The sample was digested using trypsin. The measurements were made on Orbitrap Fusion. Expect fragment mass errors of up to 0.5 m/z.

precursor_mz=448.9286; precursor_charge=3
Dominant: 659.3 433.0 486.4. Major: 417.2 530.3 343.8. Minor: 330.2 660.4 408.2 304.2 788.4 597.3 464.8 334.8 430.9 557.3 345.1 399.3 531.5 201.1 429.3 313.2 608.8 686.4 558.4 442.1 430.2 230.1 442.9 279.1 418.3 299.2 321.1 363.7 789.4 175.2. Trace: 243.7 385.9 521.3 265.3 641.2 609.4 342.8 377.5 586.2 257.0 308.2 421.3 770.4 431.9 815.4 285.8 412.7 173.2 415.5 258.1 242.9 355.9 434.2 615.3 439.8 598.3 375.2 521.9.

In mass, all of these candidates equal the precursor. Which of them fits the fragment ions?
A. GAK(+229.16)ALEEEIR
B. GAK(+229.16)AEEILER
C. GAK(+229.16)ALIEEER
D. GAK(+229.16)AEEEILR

Choose B, GAK(+229.16)AEEILER.

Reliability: secure, 99%
Annotated peaks: 659.3 -> y5, 486.4 -> b3, 417.2 -> y3, 530.3 -> y4, 343.8 -> b5++, 330.2 -> y5++, 660.4 -> y5 isotope, 408.2 -> b6++, 304.2 -> y2, 788.4 -> y6, 464.8 -> b7++, 334.8 -> b5-H2O++, 557.3 -> b4, 531.5 -> y4 isotope, 608.8 -> y8++, 686.4 -> b5, 418.3 -> y3 isotope, 789.4 -> y6 isotope, 175.2 -> y1, 521.3 -> b8++, 815.4 -> b6